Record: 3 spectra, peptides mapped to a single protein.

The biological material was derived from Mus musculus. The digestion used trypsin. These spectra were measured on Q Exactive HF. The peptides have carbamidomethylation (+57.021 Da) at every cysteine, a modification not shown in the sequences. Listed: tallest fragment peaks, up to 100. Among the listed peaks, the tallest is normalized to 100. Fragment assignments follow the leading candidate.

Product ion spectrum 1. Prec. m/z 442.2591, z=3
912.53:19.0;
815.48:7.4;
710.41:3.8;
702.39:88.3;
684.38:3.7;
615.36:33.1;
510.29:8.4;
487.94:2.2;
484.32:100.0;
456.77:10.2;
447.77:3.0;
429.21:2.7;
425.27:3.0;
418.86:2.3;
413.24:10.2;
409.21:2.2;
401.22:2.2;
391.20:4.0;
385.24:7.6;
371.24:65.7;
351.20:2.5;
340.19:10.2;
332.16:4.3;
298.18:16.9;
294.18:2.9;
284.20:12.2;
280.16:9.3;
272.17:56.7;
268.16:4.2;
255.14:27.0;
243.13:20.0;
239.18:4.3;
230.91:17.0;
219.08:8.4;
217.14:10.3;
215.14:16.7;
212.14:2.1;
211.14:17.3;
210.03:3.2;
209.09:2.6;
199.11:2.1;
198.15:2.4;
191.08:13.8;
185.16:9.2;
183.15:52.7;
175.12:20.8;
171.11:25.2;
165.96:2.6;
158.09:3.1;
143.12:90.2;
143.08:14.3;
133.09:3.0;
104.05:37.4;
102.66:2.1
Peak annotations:
175.12,y1
272.17,y2
371.24,y3
484.32,y4
615.36,y5
702.39,y6
815.48,y7
912.53,y8
456.77,y8²⁺
171.11,b2
284.20,b3
413.24,b4
510.29,b5
710.41,b7
158.09,y1-NH3
255.14,y2-NH3
684.38,y6-H2O
447.77,y8-H2O²⁺
143.12,a2
385.24,a4
183.15,internal PI-CO
191.08,internal SM-CO
211.14,internal PI
215.14,internal IE-CO
219.08,internal SM
243.13,internal IE
280.16,internal PIS-H2O
298.18,internal PIS
332.16,internal ISM
340.19,internal IEP
429.21,internal PISM
104.05,immonium M
First choice: GLIEPISMIVPR, almost certain, 99%

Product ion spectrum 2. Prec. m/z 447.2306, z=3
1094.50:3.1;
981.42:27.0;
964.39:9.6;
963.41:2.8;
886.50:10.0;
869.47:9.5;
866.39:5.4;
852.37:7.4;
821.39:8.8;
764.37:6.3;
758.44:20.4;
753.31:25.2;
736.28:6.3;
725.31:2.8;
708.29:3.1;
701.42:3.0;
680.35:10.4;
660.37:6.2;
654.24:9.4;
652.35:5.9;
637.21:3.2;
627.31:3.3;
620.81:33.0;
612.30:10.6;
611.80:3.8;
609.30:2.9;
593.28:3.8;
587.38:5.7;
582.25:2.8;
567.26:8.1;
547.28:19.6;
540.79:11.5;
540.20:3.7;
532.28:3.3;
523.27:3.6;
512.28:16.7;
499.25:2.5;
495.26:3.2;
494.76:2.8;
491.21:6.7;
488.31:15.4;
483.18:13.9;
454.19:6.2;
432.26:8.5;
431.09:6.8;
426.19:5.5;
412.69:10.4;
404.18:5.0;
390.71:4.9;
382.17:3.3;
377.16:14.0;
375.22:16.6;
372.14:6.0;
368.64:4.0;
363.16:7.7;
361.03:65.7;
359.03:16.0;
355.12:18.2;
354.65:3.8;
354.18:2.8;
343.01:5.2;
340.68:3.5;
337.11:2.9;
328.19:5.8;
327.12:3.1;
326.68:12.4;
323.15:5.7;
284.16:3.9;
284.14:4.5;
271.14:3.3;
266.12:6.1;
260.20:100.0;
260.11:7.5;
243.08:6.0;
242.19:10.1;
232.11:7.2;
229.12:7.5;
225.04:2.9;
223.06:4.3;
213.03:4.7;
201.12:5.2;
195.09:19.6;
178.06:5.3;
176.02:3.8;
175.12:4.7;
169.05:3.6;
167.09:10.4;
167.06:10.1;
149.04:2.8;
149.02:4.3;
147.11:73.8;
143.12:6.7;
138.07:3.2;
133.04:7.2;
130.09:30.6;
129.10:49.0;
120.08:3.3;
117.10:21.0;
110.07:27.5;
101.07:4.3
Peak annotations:
147.11,y1
260.20,y2
375.22,y3
488.31,y4
587.38,y5
701.42,y6
758.44,y7
886.50,y8
512.28,y9²⁺
540.79,y10²⁺
620.81,y11²⁺
260.11,b2
454.19,b4
582.25,b5
753.31,b7
377.16,b7²⁺
852.37,b8
129.10,y1-H2O
130.09,y1-NH3
242.19,y2-H2O
869.47,y8-NH3
532.28,y10-NH3²⁺
611.80,y11-H2O²⁺
612.30,y11-NH3²⁺
736.28,b7-NH3
368.64,b7-NH3²⁺
232.11,a2
426.19,a4
725.31,a7
167.09,internal GH-CO
195.09,internal GH
201.12,internal LD-CO
229.12,internal LD
266.12,internal HQ
271.14,internal GNV
323.15,internal GHQ
328.19,internal VLD
355.12,internal CGH
483.18,internal CGHQ
101.07,immonium Q
110.07,immonium H
133.04,immonium C(cam)
First choice: VCGHQGNVLDIK, almost certain, 99%

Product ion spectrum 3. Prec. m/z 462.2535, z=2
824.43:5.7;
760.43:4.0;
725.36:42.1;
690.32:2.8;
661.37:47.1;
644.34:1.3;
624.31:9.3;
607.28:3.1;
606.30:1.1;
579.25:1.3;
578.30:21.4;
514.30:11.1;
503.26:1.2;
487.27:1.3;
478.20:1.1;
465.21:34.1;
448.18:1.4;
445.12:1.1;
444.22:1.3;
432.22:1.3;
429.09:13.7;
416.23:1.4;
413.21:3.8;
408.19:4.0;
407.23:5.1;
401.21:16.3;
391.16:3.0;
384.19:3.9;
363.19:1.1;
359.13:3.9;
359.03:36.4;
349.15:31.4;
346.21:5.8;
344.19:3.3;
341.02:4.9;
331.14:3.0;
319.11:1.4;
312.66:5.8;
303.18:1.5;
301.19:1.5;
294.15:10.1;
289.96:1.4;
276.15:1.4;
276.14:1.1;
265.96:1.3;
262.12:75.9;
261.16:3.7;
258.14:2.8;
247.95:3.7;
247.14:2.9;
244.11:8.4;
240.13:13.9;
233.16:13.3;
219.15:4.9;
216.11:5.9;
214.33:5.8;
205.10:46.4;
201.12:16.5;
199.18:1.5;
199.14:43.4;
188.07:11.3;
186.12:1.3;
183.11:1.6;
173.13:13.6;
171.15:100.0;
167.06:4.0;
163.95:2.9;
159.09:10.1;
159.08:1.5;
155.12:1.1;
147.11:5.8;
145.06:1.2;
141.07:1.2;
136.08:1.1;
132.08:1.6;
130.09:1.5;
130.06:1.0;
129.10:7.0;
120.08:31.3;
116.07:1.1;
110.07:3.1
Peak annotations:
147.11,y1
294.15,y2
408.19,y3
465.21,y4
578.30,y5
725.36,y6
363.19,y6²⁺
824.43,y7
199.14,b2
346.21,b3
129.10,y1-H2O
130.09,y1-NH3
276.14,y2-H2O
344.19,y3-CH4SO
391.16,y3-NH3
401.21,y4-CH4SO
448.18,y4-NH3
514.30,y5-CH4SO
661.37,y6-CH4SO
760.43,y7-CH4SO
171.15,a2
319.11,internal GNM[Oxidation]
432.22,internal FLGN
120.08,immonium F
First choice: VVFLGNM[Oxidation]K, almost certain, 99%

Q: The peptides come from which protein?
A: Coronin-2B (Coro2b, Q8BH44).

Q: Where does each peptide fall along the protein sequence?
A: VCGHQGNVLDIK (83-94), VVFLGNMK (228-235), GLIEPISMIVPR (348-359).

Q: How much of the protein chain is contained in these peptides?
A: 7% of the sequence (32 out of 480 residues).